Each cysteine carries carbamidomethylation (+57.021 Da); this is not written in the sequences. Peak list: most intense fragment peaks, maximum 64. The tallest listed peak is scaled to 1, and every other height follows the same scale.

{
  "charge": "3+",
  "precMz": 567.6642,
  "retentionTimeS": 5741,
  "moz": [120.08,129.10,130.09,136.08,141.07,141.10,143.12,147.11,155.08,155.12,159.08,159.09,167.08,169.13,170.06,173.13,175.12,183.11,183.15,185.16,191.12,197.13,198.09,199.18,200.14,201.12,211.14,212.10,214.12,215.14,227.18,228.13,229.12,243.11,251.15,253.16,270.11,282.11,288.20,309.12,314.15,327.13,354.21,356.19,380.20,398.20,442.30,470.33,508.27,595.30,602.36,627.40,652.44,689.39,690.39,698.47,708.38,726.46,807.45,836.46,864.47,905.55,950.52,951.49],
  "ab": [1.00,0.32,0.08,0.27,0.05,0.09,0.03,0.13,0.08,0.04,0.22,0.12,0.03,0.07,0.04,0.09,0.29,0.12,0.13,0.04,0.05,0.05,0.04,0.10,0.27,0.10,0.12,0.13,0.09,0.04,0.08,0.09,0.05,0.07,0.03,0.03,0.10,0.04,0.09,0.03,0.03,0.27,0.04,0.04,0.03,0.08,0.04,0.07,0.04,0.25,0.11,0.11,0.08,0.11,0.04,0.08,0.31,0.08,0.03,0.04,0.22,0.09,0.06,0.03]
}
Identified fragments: 147.11 (y1 +K); 470.33 (y4 +PLL); 627.40 (b5); 726.46 (b6 +V); 129.10 (y1-H2O); 130.09 (y1-NH3); 253.16 (b2-NH3); 175.12 (b3-H2O++); 698.47 (a6); 120.08 (F immonium)
Likeliest peptide: IRPIFVFDGDAPLLK [0.90]
Mods: none; Theoretical neutral mass: 1699.9661 Da; Error: +2.7 ppm; Cleavages seen: 4 of 14; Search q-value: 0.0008; Source protein: DNA excision repair protein ERCC-5 (ERCC5, P28715); Residues: 70-84; Precursor neutral mass: 1699.971 Da; Order not shown by the fragments: I1-F5, F7-A11, P12-L14

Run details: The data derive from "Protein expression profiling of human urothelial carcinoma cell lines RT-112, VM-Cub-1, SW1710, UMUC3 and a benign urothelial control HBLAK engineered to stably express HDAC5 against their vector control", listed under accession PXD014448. Sampled organism(s): Homo sapiens. Sample details: strain: UM-UC-3; material: cultured cells; genotype: HDAC5 overexpression (lentiviral); health: urothelial carcinoma; medium: DMEM GlutaMAX with 10% fetal calf serum. Protease for the digest: trypsin. The instrument in this experiment was Q Exactive; ions were fragmented by HCD.